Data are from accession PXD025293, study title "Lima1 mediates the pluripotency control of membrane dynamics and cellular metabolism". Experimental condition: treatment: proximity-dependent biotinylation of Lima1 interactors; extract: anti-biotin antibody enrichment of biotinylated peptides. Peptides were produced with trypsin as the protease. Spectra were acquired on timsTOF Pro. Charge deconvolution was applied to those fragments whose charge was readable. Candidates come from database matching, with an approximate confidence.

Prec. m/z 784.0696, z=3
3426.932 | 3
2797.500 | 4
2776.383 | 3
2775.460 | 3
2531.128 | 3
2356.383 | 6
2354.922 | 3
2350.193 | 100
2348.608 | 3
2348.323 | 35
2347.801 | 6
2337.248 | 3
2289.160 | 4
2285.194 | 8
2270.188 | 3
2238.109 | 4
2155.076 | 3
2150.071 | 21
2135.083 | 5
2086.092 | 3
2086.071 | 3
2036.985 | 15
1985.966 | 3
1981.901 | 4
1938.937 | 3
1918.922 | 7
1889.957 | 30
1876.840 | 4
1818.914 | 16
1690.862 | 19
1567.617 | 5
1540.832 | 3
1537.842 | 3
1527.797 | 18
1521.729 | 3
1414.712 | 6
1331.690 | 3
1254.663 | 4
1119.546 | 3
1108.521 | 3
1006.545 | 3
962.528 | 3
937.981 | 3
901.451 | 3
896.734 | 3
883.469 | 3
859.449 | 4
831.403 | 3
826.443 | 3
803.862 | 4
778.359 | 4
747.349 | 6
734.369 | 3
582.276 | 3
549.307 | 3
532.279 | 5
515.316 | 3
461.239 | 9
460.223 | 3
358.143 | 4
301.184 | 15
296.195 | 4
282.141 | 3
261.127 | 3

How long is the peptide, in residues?
20 residues long.

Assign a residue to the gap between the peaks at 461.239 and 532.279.
They sit 71.040 apart, and that matches alanine (A) (residue mass 71.037).

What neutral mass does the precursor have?
In daltons, 2349.187, from (m/z − 1.00728) × 3.

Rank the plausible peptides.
{"LSIM[Oxidation]AQYLC[Carbamidomethyl]NVEHLFTIPGK": "almost certain"}

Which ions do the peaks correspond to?
  296.195 b3-18
  301.184 y3
  460.223 internal IM[Oxidation]AQ
  461.239 b4
  515.316 y5
  532.279 b5
  901.451 y15-17(2+)
  1414.712 y12
  1527.797 y13
  1690.862 y14
  1818.914 y15
  1889.957 y16
  1918.922 b16-18
  2036.985 y17
  2086.071 y18-64
  2150.071 y18
  2350.193 parent

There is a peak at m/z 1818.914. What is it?
m/z 1818.914 is identified as y15, representing the last 15 residues (QYLCNVEHLFTIPGK), charge 1+.

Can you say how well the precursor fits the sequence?
m/z (calc) = 784.0693; error = +0.4 ppm.